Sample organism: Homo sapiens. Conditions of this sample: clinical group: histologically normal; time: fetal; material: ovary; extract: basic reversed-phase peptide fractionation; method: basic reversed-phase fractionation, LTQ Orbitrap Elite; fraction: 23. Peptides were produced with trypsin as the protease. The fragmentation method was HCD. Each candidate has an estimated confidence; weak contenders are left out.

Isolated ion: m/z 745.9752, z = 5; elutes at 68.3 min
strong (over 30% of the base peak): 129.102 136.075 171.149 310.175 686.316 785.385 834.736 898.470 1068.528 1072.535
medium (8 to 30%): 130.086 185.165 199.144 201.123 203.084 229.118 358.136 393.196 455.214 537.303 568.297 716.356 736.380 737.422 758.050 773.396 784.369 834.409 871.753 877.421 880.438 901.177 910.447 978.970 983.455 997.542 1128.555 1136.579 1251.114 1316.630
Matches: {"MAKPEEVLVVENDQGEVVREFMKDTDSINLYK": 0.90}
Mods: none; Precursor error: +1.8 ppm; Bond coverage: 14 of 31; Source protein: Exportin-1 (XPO1, O14980); Neutral mass: 3724.840 Da
Matched peaks:
mz,ion
310.175,y2 +YK
537.303,y4 +NL
737.422,y6 +SI
1068.528,y9 +DTD
880.438,y14²⁺
1072.535,y18²⁺
1136.579,y19²⁺ +Q
758.050,y19³⁺
1251.114,y21²⁺ +ND
834.409,y21³⁺
877.421,y22³⁺ +E
910.447,y23³⁺ +V
203.084,b2 +MA
686.316,b6
785.385,b7 +V
393.196,b7²⁺
898.470,b8 +L
997.542,b9 +V
129.102,y1-H2O
130.086,y1-NH3
171.149,internal VV-CO
199.144,internal VV
201.123,internal SI
229.118,internal EV
358.136,internal NDQ
455.214,internal PEEV
568.297,internal PEEVL
136.075,imm(Y)
834.736,y21³⁺+i